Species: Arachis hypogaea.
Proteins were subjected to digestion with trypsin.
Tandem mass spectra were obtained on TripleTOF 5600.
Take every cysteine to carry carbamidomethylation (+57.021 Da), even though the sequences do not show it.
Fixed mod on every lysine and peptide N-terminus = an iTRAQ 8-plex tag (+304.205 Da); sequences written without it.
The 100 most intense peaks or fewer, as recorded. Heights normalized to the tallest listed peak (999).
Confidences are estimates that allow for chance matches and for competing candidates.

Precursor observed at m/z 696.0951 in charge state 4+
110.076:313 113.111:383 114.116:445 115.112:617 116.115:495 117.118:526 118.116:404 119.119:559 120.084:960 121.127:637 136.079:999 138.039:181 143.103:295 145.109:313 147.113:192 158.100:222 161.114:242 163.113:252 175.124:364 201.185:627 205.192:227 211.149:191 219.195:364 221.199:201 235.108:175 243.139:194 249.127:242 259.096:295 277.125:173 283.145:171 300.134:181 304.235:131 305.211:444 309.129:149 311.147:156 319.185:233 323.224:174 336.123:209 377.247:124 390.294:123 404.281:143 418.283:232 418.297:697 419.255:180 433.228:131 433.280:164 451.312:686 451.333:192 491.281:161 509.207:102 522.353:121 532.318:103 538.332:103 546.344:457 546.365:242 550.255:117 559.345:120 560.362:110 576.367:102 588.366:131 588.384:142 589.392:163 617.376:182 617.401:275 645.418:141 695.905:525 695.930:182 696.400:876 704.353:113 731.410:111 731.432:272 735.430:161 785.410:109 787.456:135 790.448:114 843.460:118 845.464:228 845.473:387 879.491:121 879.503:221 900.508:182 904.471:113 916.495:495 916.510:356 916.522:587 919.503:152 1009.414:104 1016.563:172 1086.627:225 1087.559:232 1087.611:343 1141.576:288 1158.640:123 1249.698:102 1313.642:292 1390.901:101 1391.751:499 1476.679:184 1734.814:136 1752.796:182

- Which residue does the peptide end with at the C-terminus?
  It is lysine (K).

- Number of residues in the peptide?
  A total of 19 residues.

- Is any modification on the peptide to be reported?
  No, none to report.

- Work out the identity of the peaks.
  451.312: y1
588.384: y2
735.430: y3
879.503: y5
1141.576: y7
1313.642: y9
1476.679: y10
1752.796: y12
418.297: b1
546.365: b2
617.401: b3
731.432: b4
845.473: b5
916.510: b6
1158.640: b8
1734.814: y12-H2O
390.294: a1
589.392: a3
305.211: cleaved tag
113.111: tag reporter
114.116: tag reporter
115.112: tag reporter
116.115: tag reporter
117.118: tag reporter
118.116: tag reporter
119.119: tag reporter

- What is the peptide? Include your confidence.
  LQANNAIEFYGDFDGSFHK
Match probability: 99%
Other contenders: none in contention

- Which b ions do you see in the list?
  b1, b2, b3, b4, b5, b6 and b8.